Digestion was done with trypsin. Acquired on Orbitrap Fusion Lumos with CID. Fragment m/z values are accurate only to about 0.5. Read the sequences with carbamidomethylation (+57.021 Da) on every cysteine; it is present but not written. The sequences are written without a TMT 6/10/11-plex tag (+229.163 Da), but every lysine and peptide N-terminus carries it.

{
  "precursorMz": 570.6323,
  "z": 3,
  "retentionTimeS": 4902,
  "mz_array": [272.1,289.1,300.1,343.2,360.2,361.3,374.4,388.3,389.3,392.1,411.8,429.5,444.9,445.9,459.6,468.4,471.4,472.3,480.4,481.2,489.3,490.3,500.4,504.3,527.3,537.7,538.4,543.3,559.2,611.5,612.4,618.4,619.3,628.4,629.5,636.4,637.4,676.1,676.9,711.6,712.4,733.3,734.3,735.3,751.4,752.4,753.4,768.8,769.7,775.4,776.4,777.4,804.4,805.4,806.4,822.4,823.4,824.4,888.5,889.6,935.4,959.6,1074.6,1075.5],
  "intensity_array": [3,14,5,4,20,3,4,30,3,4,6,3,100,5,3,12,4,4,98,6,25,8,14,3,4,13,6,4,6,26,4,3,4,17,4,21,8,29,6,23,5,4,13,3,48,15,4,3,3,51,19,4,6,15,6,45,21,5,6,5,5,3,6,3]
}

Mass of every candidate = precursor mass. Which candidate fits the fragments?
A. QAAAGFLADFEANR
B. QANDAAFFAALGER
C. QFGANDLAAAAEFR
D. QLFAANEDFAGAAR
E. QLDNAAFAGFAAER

Best fit: A

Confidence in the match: confident
Explained peaks:
289.1	y2
360.2	y3
489.3	y4
636.4	y5
751.4	y6
822.4	y7
411.8	y7(2+)
935.4	y8
468.4	y8(2+)
500.4	b3
628.4	b5
775.4	b6
388.3	b6(2+)
888.5	b7
444.9	b7(2+)
959.6	b8
480.4	b8(2+)
1074.6	b9
537.7	b9(2+)
611.5	b10(2+)
676.1	b11(2+)
711.6	b12(2+)
343.2	y3-17
618.4	y5-18
733.3	y6-18
734.3	y6-17
804.4	y7-18
805.4	y7-17
543.3	a4
361.3	y3+i
490.3	y4+i
629.5	b5+i
637.4	y5+i
735.3	y6-17+i
752.4	y6+i
776.4	b6+i
806.4	y7-17+i
823.4	y7+i
1075.5	b9+i